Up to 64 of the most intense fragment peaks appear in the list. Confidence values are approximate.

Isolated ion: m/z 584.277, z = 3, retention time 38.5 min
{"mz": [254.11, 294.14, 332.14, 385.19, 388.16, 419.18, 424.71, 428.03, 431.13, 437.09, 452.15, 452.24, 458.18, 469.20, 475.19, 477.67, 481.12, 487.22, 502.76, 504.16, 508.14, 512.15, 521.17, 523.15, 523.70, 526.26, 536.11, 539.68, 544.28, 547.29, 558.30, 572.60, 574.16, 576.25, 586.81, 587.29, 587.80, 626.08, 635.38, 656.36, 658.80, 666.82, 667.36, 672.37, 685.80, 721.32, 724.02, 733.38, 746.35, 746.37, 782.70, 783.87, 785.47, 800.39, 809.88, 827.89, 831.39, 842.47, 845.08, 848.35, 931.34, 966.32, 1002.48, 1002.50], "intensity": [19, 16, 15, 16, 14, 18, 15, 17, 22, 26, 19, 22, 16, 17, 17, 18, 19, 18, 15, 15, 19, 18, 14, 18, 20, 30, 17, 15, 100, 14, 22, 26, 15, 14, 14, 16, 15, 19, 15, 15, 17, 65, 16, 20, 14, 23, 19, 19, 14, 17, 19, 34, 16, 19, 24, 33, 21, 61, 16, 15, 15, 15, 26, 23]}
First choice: PSSFC(+57.02)GIC(+57.02)GLKPTGNR (99%)
Formula: C73H119N23O23S2
Calculated monoisotopic mass: 1749.8291 Da
Intensity explained: 34%
Measured neutral mass: 1749.809 Da
Peptide ends: one end was not made by the enzyme
Assignments: 544.28 is y5, 666.82 is y12++, 842.47 is y8, 783.87 is y14++, 526.26 is y5-H2O, 1002.50 is y9, 558.30 is y10++, 672.37 is y6, 452.15 is internal SFC(+57.02)G, 254.11 is b3-H2O, 419.18 is b4, 785.47 is y7, 586.81 is y11++, 388.16 is internal GIC(+57.02)G

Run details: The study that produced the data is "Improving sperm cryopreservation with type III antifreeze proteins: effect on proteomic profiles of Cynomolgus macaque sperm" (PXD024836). Sample conditions: organism: Macaca fascicularis; material: sperm. Digestion enzyme: trypsin. The data come from timsTOF Pro.